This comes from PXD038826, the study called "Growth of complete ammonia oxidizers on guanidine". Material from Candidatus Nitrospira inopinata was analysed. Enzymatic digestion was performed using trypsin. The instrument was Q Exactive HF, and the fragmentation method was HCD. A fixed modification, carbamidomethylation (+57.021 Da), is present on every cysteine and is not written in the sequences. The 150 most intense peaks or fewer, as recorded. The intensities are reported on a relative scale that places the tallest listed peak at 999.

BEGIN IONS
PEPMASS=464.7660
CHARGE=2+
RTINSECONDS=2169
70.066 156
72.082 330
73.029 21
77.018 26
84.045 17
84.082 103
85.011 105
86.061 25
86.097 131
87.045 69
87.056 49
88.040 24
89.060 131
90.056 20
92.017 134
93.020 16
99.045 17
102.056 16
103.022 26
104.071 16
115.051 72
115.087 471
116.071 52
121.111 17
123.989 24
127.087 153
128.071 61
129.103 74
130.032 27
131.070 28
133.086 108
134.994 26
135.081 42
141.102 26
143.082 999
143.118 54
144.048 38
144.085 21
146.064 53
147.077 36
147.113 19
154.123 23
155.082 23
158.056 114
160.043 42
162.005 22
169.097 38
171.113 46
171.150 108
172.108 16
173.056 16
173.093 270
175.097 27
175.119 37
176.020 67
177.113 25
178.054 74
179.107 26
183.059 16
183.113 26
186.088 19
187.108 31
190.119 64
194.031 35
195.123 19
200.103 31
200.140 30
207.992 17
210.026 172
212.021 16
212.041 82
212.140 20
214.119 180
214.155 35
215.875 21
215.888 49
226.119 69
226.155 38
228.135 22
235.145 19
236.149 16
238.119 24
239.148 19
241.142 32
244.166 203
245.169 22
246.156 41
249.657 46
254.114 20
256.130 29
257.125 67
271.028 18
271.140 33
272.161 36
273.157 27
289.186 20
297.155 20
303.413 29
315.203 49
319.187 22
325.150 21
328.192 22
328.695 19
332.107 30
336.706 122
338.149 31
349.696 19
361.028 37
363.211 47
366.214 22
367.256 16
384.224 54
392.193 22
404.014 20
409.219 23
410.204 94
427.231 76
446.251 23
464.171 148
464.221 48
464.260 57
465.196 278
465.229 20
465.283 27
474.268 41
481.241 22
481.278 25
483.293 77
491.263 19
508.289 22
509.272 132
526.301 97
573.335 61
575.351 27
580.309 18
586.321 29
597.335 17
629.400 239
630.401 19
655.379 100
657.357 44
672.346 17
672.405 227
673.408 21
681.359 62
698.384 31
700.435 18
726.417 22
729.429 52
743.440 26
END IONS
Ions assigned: {"175.12": "y1", "246.16": "y2", "474.27": "y4", "573.34": "y5", "672.41": "y6", "336.71": "y6 2+", "729.43": "y7", "200.10": "b2", "257.13": "b3", "655.38": "y6-NH3", "328.19": "y6-NH3 2+", "172.11": "a2", "72.08": "immonium V", "84.05": "immonium E-H2O", "102.06": "immonium E", "328.70": "y6-NH3 2+ isotope", "673.41": "y6 isotope"}
Potential peptides:
1. (carb)-GVGVVVEAR (prob. 40%)